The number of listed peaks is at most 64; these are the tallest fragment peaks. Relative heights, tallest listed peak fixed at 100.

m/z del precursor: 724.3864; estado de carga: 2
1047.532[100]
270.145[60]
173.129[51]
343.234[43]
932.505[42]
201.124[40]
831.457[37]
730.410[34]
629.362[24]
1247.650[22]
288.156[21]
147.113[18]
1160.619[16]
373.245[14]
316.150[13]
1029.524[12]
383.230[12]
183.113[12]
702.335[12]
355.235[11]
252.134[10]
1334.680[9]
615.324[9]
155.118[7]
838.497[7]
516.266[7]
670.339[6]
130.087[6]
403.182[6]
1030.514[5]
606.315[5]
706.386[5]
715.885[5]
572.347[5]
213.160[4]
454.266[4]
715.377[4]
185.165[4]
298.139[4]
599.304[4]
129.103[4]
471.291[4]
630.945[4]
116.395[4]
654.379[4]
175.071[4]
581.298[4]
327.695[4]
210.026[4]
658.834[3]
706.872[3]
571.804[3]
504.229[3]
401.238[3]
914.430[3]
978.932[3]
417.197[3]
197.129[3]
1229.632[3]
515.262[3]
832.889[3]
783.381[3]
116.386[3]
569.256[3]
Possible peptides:
  LSSIDTTTGTQPVK | 0.99
Mods: none | Chemical formula: C61H106N16O24 | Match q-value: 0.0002 | Taxon: Pristionchus pacificus | Measured neutral mass: 1446.758 Da | Residues whose order the peaks leave open: G9-T10, P12-V13
Assigned peaks: y1-H2O = 129.103; y1-NH3 = 130.087; y1 = 147.113; a2 = 173.129; internal-SS = 175.071; b2-H2O = 183.113; internal-PV = 197.129; b2 = 201.124; b3-H2O = 270.145; b3 = 288.156; internal-SID-H2O = 298.139; internal-SID = 316.150; y3 = 343.234; a4 = 373.245; b4-H2O = 383.230; b4 = 401.238; internal-SSID = 403.182; internal-SIDT = 417.197; y4-NH3 = 454.266; y4 = 471.291; y10-H2O++ = 515.262; b5 = 516.266; y11-H2O++ = 571.804; b6-H2O = 599.304; y12-H2O++ = 615.324; y6 = 629.362; y13-H2O++ = 658.834; precursor-H2O++ = 715.377; y7 = 730.410; y8 = 831.457; y9 = 932.505; y10-H2O = 1029.524; y10-NH3 = 1030.514; y10 = 1047.532; y11 = 1160.619; y12-H2O = 1229.632; y12 = 1247.650; y13 = 1334.680

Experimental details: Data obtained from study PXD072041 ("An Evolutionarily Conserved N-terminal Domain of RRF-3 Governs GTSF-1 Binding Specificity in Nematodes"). The study covers Caenorhabditis briggsae and Pristionchus pacificus. Sample details: material: whole animals (gravid adults); genotype: wild type; treatment: IgG control (rabbit IgG); time: adult; extract: immunoprecipitation. The proteins were cleaved with trypsin. MS/MS on Q Exactive Plus, fragmentation by HCD.